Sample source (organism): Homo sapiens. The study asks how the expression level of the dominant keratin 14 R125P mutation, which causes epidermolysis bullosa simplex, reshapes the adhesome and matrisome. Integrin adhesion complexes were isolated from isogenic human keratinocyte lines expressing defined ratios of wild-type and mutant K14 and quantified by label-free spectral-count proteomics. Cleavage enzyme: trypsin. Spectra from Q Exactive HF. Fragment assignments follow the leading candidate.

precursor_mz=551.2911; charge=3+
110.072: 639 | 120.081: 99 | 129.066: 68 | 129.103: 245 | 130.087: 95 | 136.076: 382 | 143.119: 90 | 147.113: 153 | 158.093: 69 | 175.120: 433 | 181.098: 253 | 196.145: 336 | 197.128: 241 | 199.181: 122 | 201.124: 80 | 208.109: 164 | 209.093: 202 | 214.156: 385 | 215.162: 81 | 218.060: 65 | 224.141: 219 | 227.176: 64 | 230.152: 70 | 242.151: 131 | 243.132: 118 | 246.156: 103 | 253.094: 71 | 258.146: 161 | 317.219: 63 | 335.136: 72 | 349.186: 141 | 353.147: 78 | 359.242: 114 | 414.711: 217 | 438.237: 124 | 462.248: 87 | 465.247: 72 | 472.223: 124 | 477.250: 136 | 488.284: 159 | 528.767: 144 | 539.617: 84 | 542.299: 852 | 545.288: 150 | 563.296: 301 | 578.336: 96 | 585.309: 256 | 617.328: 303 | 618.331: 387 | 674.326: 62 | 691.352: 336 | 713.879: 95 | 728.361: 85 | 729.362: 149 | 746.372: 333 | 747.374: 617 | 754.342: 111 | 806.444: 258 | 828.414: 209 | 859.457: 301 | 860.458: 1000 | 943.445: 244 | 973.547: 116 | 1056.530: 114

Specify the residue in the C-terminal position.
Arginine, written R.

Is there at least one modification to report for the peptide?
No reportable modification.

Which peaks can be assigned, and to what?
  175.120 y1 +R
  462.248 y3 +WT
  563.296 y4 +T
  691.352 y5 +Q
  828.414 y6 +H
  414.711 y6(2+)
  943.445 y7 +D
  472.223 y7(2+)
  1056.530 y8 +L
  528.767 y8(2+)
  585.309 y9(2+) +L
  713.879 y12(2+) +SGI
  545.288 b10(2+)
  158.093 y1-NH3
  674.326 y5-NH3
  208.109 b2-H2O
  209.093 b2-NH3
  353.147 b4-NH3
  465.247 b5-H2O
  578.336 b6-H2O
  806.444 b8-H2O
  258.146 int(SGI)
  110.072 Imm-H

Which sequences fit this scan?
QPSGILLDHQTWTR (0.99)

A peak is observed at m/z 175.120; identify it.
The peak at m/z 175.120 comes from y1, that is, the last residue (R), charge 1+.

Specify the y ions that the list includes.
y1, y3, y4, y5, y6, y7, y8, y9 and y12.

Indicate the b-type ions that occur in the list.
b10.

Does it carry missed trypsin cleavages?
There are none.